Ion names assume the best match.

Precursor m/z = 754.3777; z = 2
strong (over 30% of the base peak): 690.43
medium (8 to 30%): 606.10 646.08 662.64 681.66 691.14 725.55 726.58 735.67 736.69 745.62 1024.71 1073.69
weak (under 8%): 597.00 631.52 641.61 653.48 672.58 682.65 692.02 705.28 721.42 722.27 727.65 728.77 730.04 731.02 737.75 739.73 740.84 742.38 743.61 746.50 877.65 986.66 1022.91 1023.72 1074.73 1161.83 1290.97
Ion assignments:
631.52,y5
986.66,y8 +SHM
1073.69,y9 +S
606.10,y10 2+ +H
662.64,y11 2+ +L
877.65,b8
1024.71,b9 +F
1161.83,b10 +H
646.08,b11 2+ +E
681.66,b12 2+ +A
745.62,prec-H2O 2+
1074.73,y9 isotope
Candidates:
* ALLHSSHMFHEAK: secure, 99%
Precursor error: +0.5 ppm
Share of listed intensity explained: 34%
Backbone bonds with an ion: 9 of 12
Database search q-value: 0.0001

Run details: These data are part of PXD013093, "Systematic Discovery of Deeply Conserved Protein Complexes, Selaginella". Sample from Selaginella moellendorffii. The sample: run type: fraction series; material: green tissue; extract: native protein extract, size exclusion chromatography; fraction: SEC fraction 26. For digestion, trypsin was used. Data acquired on Orbitrap Fusion Lumos. The fragment scans are low resolution (about ±0.5 m/z).